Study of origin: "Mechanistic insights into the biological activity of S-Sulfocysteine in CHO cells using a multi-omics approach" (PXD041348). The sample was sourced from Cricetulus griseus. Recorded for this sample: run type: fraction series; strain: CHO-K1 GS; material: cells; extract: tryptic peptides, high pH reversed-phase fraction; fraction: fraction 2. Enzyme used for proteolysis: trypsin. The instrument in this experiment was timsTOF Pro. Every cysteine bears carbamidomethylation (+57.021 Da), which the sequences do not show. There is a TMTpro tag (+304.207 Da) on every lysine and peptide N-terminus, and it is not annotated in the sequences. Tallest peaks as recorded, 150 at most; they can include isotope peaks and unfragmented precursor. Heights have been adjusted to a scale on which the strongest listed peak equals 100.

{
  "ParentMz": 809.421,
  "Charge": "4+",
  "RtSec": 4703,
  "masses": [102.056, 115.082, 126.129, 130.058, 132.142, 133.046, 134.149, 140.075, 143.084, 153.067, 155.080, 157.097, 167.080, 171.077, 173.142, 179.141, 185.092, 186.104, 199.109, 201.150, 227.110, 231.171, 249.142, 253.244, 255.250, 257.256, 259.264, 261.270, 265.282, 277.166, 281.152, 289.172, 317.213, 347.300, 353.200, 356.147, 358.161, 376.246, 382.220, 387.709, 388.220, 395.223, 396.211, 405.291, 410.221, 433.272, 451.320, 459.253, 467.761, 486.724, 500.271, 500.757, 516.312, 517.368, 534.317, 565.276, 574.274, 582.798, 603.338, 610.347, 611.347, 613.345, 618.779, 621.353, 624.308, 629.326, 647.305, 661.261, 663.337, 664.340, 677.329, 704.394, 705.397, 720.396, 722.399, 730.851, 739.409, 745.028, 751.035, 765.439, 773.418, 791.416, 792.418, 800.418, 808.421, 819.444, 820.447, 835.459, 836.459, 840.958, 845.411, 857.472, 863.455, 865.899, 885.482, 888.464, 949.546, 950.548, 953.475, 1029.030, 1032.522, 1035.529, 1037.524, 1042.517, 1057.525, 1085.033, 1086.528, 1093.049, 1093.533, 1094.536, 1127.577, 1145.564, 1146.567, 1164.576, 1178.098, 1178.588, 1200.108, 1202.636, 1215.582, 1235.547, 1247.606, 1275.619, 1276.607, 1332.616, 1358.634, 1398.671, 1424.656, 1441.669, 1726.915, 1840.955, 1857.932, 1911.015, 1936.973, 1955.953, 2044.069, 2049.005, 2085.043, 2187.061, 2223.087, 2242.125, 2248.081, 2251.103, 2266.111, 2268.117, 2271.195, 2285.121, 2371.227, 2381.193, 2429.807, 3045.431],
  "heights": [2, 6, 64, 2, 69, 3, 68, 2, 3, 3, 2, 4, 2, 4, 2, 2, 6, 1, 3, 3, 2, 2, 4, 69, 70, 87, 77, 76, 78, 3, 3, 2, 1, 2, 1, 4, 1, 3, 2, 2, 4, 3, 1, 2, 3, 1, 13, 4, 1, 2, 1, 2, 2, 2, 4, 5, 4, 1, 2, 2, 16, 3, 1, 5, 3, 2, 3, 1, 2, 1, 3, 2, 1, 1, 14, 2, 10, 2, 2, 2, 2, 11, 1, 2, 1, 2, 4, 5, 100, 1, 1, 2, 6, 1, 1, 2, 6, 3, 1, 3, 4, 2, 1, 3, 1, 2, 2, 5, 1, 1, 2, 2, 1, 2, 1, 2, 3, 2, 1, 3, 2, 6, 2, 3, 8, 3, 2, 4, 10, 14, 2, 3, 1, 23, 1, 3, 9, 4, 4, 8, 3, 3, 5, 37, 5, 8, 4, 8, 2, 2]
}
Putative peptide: AGTSTSPEEEKDDQTTLPQCK
Est. probability: 0.99
Elemental formula: C117[13C]21H227N29[15N]6O50S | Bond coverage: 17 of 20 | Observed mass: 3233.655 Da
Explained peaks:
* 102.056 = immonium E
* 126.129 = tag reporter
* 132.142 = tag reporter
* 134.149 = tag reporter
* 356.147 = internal PEE
* 376.246 = b(1)
* 410.221 = y(4)-NH3²⁺
* 433.272 = b(2)
* 451.320 = y(1)
* 516.312 = b(3)-H2O
* 534.317 = b(3)
* 603.338 = b(4)-H2O
* 611.347 = y(2)
* 621.353 = b(4)
* 704.394 = b(5)-H2O
* 705.397 = b(5)-H2O iso1
* 722.399 = b(5)
* 739.409 = y(3)
* 791.416 = b(6)-H2O
* 792.418 = b(6)-H2O iso1
* 819.444 = y(4)-NH3
* 836.459 = y(4)
* 863.455 = b(11)²⁺
* 888.464 = b(7)-H2O
* 949.546 = y(5)
* 950.548 = y(5) iso1
* 1032.522 = internal PEEEKD
* 1035.529 = b(8)
* 1042.517 = b(14)²⁺
* 1093.049 = b(15)²⁺
* 1164.576 = b(9)
* 1200.108 = b(17)²⁺
* 1275.619 = b(10)-H2O
* 1840.955 = b(12)
* 1955.953 = b(13)
* 2268.117 = b(16)-H2O
* 2381.193 = b(17)-H2O